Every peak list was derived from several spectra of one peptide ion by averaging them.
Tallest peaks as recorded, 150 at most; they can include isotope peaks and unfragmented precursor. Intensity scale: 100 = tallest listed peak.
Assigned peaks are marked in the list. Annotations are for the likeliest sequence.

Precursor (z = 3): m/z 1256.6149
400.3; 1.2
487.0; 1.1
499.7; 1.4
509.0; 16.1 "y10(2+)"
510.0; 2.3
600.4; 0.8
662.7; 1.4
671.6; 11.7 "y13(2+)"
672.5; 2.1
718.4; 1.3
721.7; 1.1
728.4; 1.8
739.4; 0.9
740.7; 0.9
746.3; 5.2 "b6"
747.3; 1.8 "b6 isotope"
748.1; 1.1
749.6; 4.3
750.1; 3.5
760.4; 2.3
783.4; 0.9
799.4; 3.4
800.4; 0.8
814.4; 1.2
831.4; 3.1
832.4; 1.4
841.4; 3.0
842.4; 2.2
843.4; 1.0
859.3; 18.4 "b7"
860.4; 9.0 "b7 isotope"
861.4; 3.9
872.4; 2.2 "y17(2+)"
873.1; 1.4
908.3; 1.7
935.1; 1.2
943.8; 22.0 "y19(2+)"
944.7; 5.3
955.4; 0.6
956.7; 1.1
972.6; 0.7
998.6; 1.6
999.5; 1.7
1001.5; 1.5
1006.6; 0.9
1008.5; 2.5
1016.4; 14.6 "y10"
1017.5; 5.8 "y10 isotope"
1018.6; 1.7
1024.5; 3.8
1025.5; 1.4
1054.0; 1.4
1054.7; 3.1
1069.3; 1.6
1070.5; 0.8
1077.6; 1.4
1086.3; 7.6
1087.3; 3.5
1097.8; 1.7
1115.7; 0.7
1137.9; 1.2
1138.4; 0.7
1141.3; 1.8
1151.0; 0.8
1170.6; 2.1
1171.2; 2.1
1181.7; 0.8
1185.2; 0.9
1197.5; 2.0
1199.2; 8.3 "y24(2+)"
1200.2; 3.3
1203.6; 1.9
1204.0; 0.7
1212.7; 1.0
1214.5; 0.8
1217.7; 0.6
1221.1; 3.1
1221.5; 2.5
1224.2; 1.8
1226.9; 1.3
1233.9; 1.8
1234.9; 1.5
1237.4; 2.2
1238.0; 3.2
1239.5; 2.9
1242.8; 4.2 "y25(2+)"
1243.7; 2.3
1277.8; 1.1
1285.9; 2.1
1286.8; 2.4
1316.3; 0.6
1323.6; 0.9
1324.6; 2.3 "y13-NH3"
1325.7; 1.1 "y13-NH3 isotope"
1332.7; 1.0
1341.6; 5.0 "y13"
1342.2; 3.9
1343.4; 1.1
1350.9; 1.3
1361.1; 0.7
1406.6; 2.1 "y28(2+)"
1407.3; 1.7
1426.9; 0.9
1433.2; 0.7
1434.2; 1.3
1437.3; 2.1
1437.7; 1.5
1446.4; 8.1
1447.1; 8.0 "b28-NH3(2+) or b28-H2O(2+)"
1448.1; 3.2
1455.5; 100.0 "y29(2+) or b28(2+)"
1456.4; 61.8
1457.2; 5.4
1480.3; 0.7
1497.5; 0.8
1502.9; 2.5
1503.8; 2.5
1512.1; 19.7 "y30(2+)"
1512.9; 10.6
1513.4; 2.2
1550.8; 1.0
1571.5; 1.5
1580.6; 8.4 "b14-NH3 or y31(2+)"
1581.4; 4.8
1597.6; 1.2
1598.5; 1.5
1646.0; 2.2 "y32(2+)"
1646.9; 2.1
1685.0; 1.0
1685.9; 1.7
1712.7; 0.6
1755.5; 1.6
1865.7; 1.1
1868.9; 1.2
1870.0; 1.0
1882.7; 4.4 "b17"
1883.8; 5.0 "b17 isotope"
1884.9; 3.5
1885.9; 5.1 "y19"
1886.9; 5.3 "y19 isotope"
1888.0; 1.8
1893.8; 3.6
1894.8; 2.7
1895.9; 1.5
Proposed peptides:
1) VC(cam)SMMHLPLQSSPEGLDAAFVGVPLDTGTSNRPGAR - near certain
Modifications: carbamidomethylation on C2
Calculated mass: 3766.8229 Da
Residues whose order the peaks leave open: V1-M4, M5-H6, L9-S11, P13-D17, F20-V23, P24-D26, T27-R36

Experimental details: The sample was obtained from Rattus norvegicus. Fragmentation: CID. Low-resolution MS/MS; allow 0.5 m/z on fragment masses.